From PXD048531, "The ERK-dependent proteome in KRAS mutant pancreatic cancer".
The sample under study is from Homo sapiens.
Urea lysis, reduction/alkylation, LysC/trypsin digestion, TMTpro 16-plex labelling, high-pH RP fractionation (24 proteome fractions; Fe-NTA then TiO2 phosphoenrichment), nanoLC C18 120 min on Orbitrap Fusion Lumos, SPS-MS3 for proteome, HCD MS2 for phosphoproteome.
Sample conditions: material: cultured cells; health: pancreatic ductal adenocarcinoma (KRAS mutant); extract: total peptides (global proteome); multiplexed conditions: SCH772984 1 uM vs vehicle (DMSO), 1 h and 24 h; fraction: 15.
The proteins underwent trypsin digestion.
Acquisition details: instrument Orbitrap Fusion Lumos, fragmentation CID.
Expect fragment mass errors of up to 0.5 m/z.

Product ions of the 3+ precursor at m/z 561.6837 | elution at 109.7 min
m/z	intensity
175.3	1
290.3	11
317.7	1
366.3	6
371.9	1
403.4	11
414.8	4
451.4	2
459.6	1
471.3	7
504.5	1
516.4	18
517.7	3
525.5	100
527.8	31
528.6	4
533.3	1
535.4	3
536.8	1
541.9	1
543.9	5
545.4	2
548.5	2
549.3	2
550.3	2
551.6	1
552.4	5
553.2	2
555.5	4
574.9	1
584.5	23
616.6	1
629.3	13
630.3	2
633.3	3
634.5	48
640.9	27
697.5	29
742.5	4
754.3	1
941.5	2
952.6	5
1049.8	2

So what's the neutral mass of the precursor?
M = (m/z − 1.00728) × 3 = 1682.029 Da.

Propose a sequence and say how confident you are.
[TMTpro]-TEVPPLLLILDR
Confidence in the match: 99%
Runners-up: -

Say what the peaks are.
290.3 y2, 366.3 b4++, 403.4 y3, 414.8 b5++, 471.3 b6++, 516.4 y4, 525.5 y9++, 527.8 b7++, 535.4 b2, 584.5 b8++, 629.3 y5, 630.3 y5 13C, 634.5 b3, 640.9 b9++, 697.5 b10++, 742.5 y6, 952.6 y8, 1049.8 y9

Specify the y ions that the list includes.
y2, y3, y4, y5, y6, y8 and y9.